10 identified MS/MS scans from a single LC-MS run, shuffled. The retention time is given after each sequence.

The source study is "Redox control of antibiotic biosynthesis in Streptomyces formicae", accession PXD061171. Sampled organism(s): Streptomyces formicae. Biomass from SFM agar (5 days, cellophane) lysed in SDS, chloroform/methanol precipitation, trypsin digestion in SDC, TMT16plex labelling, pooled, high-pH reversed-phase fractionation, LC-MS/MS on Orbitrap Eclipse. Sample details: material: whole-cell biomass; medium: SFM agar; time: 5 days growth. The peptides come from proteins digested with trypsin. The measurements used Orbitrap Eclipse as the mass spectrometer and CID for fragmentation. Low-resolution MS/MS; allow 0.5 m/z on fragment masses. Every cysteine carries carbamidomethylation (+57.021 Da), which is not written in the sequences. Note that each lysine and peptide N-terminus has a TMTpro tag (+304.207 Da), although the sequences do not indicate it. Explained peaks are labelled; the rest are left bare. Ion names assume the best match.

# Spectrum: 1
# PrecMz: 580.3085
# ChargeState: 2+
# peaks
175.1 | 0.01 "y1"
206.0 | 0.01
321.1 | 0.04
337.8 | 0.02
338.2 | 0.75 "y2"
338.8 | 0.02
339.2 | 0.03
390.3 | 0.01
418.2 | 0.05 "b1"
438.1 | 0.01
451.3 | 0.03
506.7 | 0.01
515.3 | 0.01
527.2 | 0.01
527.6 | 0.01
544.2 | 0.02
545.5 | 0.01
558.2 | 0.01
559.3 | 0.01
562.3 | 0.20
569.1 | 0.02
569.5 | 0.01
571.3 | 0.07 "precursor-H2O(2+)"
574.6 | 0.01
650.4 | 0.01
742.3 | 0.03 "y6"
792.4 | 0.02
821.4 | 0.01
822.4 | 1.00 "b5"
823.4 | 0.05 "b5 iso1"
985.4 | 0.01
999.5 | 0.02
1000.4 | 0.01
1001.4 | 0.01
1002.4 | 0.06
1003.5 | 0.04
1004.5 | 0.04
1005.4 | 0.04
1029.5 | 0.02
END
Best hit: ITMGDYR
Match probability: 98%
Retention time: 57.4 min

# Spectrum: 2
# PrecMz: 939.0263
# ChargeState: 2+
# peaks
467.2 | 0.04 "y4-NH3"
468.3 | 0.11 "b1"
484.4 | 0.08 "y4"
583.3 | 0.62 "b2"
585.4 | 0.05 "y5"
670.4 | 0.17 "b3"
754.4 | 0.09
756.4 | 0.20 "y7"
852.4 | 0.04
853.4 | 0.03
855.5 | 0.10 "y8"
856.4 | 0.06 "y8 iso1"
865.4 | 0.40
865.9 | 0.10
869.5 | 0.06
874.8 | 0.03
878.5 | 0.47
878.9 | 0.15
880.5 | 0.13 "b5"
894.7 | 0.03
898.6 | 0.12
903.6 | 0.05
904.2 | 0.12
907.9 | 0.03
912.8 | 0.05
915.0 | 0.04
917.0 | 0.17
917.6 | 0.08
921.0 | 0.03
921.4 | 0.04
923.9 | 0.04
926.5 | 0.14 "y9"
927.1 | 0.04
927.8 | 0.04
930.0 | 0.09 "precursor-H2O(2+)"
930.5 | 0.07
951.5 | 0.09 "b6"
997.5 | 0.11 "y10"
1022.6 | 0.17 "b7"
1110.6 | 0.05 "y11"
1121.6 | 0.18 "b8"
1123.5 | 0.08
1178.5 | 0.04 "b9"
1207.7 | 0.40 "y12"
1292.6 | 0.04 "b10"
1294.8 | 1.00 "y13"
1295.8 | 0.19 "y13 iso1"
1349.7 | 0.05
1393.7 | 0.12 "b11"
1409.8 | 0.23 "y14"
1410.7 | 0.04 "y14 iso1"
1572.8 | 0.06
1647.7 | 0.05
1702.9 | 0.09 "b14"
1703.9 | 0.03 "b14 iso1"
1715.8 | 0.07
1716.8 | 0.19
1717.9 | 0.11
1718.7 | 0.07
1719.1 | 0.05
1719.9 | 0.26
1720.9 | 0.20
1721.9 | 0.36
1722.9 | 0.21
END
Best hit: YDSPLAAVGNTPLVR
Match probability: 99%
Retention time: 81.1 min

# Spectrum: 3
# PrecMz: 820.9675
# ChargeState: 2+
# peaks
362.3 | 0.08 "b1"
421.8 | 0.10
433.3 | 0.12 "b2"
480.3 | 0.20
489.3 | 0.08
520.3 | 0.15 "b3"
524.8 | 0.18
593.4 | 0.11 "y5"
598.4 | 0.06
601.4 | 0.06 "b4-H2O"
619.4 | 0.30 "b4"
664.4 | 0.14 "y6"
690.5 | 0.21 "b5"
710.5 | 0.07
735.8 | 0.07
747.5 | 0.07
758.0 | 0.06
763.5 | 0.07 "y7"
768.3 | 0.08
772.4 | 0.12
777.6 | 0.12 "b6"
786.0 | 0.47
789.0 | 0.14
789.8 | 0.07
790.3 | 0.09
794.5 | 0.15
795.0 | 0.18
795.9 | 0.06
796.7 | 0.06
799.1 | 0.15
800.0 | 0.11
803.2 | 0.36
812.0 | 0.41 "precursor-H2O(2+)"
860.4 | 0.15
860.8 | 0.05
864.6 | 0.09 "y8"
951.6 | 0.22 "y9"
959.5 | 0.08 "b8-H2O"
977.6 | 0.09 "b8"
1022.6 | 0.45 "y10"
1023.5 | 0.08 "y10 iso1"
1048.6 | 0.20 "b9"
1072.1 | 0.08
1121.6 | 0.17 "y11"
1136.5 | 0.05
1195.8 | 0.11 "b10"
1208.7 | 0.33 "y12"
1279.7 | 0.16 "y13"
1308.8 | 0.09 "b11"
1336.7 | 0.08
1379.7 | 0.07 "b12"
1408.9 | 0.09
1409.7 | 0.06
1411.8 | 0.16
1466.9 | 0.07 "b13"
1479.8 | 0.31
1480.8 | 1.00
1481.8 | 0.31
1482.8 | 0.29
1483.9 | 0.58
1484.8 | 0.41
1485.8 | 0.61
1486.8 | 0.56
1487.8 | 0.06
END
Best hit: GASVASTVAFLASR
Match probability: 99%
Retention time: 87.4 min

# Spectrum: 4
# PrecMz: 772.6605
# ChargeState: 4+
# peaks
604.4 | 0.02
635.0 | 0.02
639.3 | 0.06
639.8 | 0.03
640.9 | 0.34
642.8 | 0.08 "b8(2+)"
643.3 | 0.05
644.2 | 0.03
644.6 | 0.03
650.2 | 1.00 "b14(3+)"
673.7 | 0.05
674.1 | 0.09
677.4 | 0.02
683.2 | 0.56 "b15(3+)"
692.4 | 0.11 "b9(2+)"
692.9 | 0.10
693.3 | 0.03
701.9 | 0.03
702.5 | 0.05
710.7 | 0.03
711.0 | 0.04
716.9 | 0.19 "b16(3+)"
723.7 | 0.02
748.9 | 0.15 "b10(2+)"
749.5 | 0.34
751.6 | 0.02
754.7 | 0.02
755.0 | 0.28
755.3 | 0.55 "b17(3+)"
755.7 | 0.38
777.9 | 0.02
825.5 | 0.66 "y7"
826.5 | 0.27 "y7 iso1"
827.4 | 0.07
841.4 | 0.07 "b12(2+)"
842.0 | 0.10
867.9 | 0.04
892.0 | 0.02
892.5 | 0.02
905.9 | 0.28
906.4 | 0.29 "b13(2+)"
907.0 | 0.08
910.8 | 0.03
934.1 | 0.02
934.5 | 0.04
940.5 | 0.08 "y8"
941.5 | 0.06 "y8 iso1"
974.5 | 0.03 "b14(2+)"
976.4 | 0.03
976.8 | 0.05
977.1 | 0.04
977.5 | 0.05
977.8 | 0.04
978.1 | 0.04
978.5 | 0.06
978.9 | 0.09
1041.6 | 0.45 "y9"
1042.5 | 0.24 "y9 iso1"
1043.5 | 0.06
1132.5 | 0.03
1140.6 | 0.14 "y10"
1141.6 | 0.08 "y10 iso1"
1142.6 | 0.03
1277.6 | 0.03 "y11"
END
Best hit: YRPESFAEVIGQEHVTDPLQQALR
Match probability: 99%
Retention time: 83.8 min

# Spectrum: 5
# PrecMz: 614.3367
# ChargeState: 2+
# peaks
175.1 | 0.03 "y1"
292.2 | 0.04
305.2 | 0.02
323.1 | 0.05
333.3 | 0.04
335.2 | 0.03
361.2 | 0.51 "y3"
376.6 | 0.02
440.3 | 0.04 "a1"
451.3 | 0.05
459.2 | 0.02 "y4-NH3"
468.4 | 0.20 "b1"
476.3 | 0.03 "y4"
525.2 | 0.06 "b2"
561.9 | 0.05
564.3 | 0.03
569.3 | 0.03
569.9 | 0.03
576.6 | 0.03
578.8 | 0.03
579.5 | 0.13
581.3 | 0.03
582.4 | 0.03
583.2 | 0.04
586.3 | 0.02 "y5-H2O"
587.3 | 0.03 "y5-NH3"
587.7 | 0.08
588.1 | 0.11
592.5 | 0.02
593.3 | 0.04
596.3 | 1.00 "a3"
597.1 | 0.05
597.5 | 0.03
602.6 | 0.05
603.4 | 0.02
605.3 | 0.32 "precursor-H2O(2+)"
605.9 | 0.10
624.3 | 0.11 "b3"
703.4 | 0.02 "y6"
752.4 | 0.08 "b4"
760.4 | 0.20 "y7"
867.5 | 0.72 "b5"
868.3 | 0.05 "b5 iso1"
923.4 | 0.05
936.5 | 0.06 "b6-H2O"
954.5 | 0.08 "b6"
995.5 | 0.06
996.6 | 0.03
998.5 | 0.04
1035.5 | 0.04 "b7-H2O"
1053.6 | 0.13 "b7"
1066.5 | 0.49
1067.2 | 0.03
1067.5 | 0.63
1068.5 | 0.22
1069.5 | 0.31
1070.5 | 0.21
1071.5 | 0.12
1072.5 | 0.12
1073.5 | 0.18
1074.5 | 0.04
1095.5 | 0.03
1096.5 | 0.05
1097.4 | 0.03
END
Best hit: YGVQDSVR
Match probability: 99%
Retention time: 46.0 min

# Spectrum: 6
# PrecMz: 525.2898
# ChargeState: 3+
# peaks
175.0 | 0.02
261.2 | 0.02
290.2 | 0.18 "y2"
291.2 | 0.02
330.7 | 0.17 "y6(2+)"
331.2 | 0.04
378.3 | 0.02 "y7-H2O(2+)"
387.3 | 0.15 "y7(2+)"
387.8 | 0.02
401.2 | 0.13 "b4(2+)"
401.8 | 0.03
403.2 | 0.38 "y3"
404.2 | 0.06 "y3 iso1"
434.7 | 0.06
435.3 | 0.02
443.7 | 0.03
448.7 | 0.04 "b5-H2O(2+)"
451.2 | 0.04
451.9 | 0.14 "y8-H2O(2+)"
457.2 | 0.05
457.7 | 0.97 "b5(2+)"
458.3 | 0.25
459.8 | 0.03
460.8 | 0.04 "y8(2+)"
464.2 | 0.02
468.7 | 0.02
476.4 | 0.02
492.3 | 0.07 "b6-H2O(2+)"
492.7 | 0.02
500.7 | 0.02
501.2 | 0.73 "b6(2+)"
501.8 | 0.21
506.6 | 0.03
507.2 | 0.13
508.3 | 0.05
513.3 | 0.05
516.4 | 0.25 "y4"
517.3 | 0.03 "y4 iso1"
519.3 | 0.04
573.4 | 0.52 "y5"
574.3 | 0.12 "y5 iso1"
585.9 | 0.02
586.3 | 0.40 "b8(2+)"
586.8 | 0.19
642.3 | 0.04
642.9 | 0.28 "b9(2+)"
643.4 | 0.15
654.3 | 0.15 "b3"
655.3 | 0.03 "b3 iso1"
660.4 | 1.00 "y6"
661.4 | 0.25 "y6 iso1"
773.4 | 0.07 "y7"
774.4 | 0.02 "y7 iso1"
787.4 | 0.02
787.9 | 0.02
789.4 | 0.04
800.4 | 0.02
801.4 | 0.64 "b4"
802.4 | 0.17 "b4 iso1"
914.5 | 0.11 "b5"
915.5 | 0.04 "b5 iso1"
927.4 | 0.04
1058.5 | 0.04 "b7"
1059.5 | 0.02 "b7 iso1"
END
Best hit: FSDFISGLLDR
Match probability: 99%
Retention time: 105.2 min

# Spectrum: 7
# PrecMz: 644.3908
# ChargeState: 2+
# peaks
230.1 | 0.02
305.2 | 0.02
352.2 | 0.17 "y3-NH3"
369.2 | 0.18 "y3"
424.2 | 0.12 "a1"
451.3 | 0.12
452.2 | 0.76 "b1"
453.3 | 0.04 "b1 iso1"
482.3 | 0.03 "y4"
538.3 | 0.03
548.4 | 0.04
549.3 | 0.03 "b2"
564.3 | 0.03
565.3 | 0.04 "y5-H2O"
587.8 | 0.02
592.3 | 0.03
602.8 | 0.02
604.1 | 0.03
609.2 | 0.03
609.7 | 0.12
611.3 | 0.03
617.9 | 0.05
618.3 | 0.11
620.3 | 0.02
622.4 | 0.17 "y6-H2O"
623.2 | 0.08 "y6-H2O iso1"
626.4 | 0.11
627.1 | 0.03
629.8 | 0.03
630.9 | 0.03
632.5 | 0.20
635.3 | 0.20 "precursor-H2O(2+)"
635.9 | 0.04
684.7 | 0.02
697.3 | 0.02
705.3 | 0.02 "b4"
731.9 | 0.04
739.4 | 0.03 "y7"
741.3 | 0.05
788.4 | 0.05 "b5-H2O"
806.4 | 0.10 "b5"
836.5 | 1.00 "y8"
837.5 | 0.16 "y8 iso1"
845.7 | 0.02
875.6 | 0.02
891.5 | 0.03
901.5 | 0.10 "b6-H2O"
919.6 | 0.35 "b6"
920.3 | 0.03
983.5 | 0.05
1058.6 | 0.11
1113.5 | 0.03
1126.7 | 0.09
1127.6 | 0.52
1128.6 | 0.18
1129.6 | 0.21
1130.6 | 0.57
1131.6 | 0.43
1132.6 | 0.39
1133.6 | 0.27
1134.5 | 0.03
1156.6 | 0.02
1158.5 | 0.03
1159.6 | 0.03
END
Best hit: FPVGTIPPR
Match probability: 99%
Retention time: 70.8 min

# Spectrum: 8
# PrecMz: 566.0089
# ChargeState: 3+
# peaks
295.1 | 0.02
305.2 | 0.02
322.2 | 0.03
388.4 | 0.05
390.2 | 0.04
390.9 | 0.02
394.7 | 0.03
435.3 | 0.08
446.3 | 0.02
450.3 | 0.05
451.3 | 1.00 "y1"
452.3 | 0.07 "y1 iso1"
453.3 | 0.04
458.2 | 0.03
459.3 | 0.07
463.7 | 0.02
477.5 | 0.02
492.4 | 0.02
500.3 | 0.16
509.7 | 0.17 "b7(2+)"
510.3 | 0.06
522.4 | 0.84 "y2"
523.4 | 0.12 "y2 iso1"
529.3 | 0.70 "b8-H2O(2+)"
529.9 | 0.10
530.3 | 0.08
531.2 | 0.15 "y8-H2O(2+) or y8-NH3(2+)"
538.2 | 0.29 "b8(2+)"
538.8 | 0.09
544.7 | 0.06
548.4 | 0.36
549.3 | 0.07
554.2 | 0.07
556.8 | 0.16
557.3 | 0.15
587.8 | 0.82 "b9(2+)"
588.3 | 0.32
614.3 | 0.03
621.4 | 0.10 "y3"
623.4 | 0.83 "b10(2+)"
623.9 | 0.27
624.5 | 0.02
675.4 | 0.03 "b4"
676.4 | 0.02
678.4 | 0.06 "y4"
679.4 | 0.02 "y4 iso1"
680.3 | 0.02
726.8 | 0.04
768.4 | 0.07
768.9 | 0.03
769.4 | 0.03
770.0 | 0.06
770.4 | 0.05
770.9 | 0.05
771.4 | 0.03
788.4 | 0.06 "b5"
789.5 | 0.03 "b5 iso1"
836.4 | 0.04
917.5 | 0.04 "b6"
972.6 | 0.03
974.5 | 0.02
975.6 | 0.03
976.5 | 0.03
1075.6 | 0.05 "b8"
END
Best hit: EALGIETGVAK
Match probability: 99%
Retention time: 67.6 min

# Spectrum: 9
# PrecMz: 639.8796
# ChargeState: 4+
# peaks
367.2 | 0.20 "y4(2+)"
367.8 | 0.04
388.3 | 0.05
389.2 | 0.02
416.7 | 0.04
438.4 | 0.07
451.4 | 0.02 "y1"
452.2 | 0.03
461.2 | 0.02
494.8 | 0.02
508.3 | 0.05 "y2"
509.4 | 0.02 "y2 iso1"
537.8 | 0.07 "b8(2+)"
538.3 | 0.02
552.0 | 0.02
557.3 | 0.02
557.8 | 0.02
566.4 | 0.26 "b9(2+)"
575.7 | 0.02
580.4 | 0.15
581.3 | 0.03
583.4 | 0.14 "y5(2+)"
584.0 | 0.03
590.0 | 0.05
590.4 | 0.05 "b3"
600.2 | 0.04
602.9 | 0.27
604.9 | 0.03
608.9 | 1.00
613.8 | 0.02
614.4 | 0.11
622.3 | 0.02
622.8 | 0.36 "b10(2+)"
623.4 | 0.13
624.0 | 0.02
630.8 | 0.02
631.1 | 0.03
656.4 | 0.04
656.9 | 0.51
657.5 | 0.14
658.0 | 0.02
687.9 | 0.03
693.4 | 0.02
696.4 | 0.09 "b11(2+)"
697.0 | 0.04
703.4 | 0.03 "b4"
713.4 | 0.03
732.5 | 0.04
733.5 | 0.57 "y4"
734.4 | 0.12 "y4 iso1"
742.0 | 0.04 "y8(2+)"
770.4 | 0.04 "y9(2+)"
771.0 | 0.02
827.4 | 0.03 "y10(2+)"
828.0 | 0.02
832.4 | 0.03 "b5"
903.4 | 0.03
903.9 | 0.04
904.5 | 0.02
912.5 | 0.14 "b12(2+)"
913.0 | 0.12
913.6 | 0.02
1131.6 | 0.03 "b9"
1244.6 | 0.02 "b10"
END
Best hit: GDLLEANGGIFKPQGK
Match probability: 99%
Retention time: 77.0 min

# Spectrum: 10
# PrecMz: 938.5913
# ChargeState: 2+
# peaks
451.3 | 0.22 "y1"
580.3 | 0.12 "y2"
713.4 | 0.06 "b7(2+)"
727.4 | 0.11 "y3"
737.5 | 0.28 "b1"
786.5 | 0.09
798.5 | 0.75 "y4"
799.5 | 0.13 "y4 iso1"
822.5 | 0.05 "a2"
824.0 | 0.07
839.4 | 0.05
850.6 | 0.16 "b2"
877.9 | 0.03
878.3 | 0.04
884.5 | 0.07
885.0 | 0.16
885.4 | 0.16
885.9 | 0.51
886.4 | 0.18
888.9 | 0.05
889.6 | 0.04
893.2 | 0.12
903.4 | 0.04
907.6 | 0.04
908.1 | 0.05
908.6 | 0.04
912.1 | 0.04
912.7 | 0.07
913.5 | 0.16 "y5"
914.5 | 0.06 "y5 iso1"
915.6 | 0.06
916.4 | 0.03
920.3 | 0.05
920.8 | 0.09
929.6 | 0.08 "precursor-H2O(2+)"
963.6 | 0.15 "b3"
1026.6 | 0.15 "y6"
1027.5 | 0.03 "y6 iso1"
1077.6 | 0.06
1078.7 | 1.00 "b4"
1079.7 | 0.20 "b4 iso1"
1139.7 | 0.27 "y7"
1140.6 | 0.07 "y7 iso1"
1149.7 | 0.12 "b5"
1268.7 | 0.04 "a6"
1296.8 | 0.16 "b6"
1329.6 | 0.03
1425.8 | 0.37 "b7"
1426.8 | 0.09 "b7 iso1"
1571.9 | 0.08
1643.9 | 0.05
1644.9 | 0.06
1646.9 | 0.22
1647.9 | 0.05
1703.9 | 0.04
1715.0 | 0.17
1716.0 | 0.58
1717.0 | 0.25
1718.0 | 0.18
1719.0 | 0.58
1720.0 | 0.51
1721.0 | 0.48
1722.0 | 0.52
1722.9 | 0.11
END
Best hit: KLLDAFEK
Match probability: 99%
Retention time: 78.8 min